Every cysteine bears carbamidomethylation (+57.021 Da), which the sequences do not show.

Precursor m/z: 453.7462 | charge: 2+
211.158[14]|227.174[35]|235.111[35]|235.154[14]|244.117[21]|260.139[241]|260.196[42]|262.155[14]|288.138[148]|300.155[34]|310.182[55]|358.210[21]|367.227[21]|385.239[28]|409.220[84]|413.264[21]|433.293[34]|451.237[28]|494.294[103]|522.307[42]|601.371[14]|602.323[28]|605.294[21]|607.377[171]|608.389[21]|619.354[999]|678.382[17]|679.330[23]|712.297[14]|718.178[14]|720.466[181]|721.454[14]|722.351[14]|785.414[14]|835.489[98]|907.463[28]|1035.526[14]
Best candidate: TWPIFSR
ID confidence: 0.90
PTMs: none
Formula: C44H63N11O10
Matched intensity: 61%
Fragment matches: {"235.111": "internal FS", "260.139": "a2", "262.155": "y2", "288.138": "b2", "310.182": "y5²⁺", "409.220": "y3", "522.307": "y4", "602.323": "y5-NH3", "619.354": "y5"}

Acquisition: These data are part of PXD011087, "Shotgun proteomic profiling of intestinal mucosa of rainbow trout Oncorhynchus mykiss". Sampled organism(s): Oncorhynchus mykiss. Sample details: material: posterior intestinal mucosa; treatment: Yersinia ruckeri biotype 1 (CSF007-82) bath exposure; time: 3 days post exposure; extract: FASP tryptic digest. Protein digestion was performed with trypsin. Analysis was carried out on TripleTOF 5600.